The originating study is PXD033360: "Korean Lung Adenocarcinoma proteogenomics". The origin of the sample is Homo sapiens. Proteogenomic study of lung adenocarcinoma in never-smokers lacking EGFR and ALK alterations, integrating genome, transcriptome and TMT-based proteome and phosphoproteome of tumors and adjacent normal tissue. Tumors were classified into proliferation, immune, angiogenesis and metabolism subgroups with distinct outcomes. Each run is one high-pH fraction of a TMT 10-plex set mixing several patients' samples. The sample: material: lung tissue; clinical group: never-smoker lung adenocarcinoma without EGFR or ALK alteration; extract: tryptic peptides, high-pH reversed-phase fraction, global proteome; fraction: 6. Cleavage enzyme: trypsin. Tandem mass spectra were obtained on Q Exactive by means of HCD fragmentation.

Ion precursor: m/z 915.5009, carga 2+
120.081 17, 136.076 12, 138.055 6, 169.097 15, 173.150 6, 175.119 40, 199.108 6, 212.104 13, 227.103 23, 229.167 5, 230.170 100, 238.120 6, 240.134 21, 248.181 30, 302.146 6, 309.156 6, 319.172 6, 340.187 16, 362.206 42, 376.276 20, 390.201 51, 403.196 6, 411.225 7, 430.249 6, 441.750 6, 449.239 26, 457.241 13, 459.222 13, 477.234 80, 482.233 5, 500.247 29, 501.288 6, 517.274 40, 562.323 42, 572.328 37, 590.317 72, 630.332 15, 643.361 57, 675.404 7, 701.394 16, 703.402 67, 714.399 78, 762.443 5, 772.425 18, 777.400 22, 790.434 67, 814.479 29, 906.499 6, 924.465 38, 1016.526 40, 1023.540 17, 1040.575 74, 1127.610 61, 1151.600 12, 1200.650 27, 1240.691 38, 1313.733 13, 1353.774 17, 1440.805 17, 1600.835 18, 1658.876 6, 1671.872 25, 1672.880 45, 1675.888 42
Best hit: [+229.1629]-C[+57.0215]SILSPELALPTGSR
Certainty: secure, 99%
Modified residues: a TMT 6/10/11-plex tag on the N-terminus and carbamidomethylation on C1
Elemental formula: C76[13C]4H137N20[15N]O25S
Monoisotopic mass: 1828.9920 Da
Error: -2.6 ppm
Explained intensity: 66%
Bonds covered: 11 of 14
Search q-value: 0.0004
From protein: E3 ubiquitin-protein ligase MYCBP2 (MYCBP2, O75592)
Residues: 1169-1183
Measured neutral mass: 1828.987 Da
Residues the ladder does not order: P6-E7, P11-T12, G13-S14
Fragment assignments:
175.12	y1+
199.11	int. PT
227.10	int. PE
230.17	cleaved tag
302.15	y3-NH3+
319.17	y3+
340.19	int. PEL
362.21	a1+
390.20	b1+
403.20	y4-NH3+
411.23	int. PELA
449.24	a2+
459.22	b2-H2O+
477.23	b2+
500.25	y5-NH3+
517.27	y5+
562.32	a3+
590.32	b3+
675.40	a4+
701.39	y7+
703.40	b4+
762.44	a5+
772.43	b5-H2O+
790.43	b5+
814.48	y8+
906.50	precursor-H2O++
1016.53	b7+
1023.54	y10-NH3+
1040.58	y10+
1127.61	y11+
1200.65	b9+
1240.69	y12+
1313.73	b10+
1353.77	y13+
1440.81	y14+